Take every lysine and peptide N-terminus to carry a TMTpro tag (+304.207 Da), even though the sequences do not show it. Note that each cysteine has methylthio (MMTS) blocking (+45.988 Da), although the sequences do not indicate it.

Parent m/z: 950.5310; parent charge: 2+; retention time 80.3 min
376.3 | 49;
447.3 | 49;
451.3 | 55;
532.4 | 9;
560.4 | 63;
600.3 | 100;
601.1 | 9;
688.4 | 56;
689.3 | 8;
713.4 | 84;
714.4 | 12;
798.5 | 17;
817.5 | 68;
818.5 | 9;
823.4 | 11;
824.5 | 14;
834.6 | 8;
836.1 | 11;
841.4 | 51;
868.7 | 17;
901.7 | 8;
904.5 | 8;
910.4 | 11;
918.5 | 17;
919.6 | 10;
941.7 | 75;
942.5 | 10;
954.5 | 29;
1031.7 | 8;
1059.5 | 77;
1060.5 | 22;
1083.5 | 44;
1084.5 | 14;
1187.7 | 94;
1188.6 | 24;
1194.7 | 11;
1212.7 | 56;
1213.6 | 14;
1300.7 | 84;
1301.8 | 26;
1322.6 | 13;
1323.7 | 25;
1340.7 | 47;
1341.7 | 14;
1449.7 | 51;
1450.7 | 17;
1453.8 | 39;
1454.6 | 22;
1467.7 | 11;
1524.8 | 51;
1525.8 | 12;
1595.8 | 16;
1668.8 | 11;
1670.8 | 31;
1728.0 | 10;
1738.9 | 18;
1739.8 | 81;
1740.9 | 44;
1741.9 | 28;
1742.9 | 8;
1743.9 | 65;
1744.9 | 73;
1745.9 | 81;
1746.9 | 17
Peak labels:
376.3,b1
447.3,b2
451.3,y1
532.4,a3
560.4,b3
600.3,y2
601.1,y2 13C
688.4,b4
689.3,b4 13C
713.4,y3
714.4,y3 13C
817.5,b5
818.5,b5 13C
823.4,y4-H2O
824.5,y4-NH3
841.4,y4
918.5,a6
941.7,precursor-H2O(2+)
954.5,y5
1031.7,a7
1059.5,b7
1060.5,b7 13C
1083.5,y6
1084.5,y6 13C
1187.7,b8
1188.6,b8 13C
1194.7,y7-H2O
1212.7,y7
1213.6,y7 13C
1300.7,b9
1301.8,b9 13C
1322.6,y8-H2O
1323.7,y8-NH3
1340.7,y8
1341.7,y8 13C
1449.7,b10
1450.7,b10 13C
1453.8,y9
1454.6,y9 13C
1524.8,y10
1525.8,y10 13C
Match: AALQEELQLCK (0.99)
Theoretical neutral mass: 1899.0455 Da | Error: +1.0 ppm | Explained intensity: 72% | Bonds covered: 10 of 10 | Source protein: Fatty acid synthase (FASN, P49327) | Residues: 1132-1142 | Taxon: Homo sapiens | Stretches of unproven order: none

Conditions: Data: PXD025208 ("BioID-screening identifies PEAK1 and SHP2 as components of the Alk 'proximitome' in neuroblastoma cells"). Sample organism: Homo sapiens. Conditions of this sample: strain: neuroblastoma cell line expressing inducible ALK-BirA*; material: cells; extract: streptavidin pull-down of biotinylated proteins. Proteins were digested with trypsin. These are CID spectra acquired on Orbitrap Fusion Lumos. Fragment m/z values are accurate only to about 0.5.